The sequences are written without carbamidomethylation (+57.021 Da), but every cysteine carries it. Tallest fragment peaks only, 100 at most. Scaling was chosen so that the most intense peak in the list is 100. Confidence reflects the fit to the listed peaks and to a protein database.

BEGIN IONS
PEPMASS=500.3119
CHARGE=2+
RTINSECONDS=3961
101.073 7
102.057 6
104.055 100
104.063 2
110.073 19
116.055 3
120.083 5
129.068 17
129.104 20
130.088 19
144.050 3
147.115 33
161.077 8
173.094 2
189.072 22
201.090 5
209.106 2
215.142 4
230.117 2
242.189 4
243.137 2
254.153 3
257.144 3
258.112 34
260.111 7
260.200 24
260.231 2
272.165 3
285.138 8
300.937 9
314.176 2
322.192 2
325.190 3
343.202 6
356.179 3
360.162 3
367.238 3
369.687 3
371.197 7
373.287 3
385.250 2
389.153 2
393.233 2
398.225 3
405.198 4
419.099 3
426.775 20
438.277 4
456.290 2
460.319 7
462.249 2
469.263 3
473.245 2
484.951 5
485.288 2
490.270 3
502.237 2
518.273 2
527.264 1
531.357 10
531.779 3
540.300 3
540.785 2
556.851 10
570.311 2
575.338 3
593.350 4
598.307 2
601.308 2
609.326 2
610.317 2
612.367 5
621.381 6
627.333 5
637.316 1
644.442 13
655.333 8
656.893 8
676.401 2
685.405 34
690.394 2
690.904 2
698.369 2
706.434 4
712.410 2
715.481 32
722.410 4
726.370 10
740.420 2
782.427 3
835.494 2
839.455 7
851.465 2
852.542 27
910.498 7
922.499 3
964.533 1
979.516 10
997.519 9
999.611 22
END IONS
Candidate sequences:
1. FHALASILK [0.99]
Modified residues: none
Theoretical neutral mass: 998.5913 Da
Mass error: +17.9 ppm
Explained intensity: 41%
Cleavages seen: 8 of 8
Protein: Enolase (eno, A0A1D2K5L8)
Protein positions: 186-194
Taxon: Brochothrix thermosphacta
Precursor neutral mass: 998.609 Da
Identified fragments: 147.115 y1, 715.481 y7, 852.542 y8, 260.200 y2, 999.611 precursor, 426.775 y8++, 129.104 y1-H2O, 130.088 y1-NH3, 110.073 imm H, 644.442 y6, 531.357 y5, 285.138 b2, 460.319 y4, 343.202 ALAS internal, 627.333 b6, 120.083 imm F, 722.410 b7-H2O, 242.189 y2-H2O, 356.179 b3, 540.300 b5, 373.287 y3, 469.263 b4, 254.153 LAS-H2O internal, 272.165 LAS internal, 257.144 a2, 393.233 HALA internal, 609.326 b6-H2O, 385.250 LASI internal, 835.494 b8-H2O, 740.420 b7, 322.192 HAL internal

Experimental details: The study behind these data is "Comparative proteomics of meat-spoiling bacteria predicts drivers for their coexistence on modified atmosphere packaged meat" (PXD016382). Conditions of this sample: material: bacterial cells; medium: meat simulation medium; time: exponential growth phase. The digestion used trypsin. MS2 spectra: HCD, acquired on Q Exactive HF-X.